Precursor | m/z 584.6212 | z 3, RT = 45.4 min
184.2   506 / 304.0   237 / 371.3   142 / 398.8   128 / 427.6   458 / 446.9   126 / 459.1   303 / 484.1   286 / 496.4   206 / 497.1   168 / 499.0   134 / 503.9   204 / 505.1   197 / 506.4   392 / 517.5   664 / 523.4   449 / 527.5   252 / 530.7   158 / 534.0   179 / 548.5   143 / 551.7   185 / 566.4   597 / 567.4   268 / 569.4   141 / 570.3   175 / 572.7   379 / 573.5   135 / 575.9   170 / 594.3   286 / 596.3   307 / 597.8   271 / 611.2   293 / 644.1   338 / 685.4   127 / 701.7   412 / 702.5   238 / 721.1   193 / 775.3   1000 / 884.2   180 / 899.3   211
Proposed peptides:
1. DSFDFEGTPFHLIAR (prob. 90%)
Modifications: none
Formula: C81H114N20O24
Error: +5.9 ppm
Backbone bonds with an ion: 7 of 14
Protein's organism: Trichococcus patagoniensis
Observed mass: 1750.842 Da
Assigned peaks:
* 427.6 = y7^2
* 499.0 = b9^2
* 506.4 = y9^2
* 517.5 = y13^3
* 572.7 = b10^2
* 594.3 = b5-H2O
* 644.1 = y11^2
* 701.7 = y12^2
* 775.3 = y13^2
* 899.3 = b8

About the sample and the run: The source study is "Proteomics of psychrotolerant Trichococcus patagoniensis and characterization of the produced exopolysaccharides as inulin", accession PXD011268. The sample derives from Trichococcus patagoniensis. Conditions of this sample: strain: DSM 18806T; material: cells; treatment: growth at 0 °C; extract: French press lysate, in-gel tryptic digest; fraction: gel slice c. Proteolytic enzyme: trypsin. Run on LTQ Orbitrap, fragmented with CID. Fragment masses are of low resolution, good to about 0.5 m/z.